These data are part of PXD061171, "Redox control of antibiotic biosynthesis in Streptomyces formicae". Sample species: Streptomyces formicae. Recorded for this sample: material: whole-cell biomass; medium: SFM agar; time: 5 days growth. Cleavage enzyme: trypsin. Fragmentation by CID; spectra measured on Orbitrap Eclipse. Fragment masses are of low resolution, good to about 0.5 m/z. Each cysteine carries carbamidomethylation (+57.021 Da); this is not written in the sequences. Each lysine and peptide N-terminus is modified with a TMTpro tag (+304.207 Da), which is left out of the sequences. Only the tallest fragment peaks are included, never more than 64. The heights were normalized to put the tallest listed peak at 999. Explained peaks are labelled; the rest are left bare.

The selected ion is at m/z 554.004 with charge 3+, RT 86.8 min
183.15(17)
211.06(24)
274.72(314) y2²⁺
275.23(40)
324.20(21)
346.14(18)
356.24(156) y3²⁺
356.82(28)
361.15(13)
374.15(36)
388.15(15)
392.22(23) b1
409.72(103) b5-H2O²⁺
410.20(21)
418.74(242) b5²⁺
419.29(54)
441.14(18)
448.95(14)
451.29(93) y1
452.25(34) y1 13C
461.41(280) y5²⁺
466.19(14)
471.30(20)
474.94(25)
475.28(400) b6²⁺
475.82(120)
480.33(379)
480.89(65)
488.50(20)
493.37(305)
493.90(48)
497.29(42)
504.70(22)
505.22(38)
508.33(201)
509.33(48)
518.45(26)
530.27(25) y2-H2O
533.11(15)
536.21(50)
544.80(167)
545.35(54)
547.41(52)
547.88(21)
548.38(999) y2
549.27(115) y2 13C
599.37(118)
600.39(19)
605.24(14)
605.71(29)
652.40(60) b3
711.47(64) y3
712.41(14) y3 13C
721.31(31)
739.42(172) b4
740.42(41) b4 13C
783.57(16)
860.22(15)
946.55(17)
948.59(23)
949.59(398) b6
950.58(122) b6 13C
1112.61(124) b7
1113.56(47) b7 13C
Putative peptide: SLFSPLYPK, near certain, 99%
Chemical formula: C68[13C]14H128N12[15N]4O19 | Calculated mass: 1658.9893 Da | Bonds covered: 7 of 8 | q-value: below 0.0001 | Taxon: Streptomyces formicae | Neutral mass: 1658.990 Da | Order not shown by the fragments: L2-F3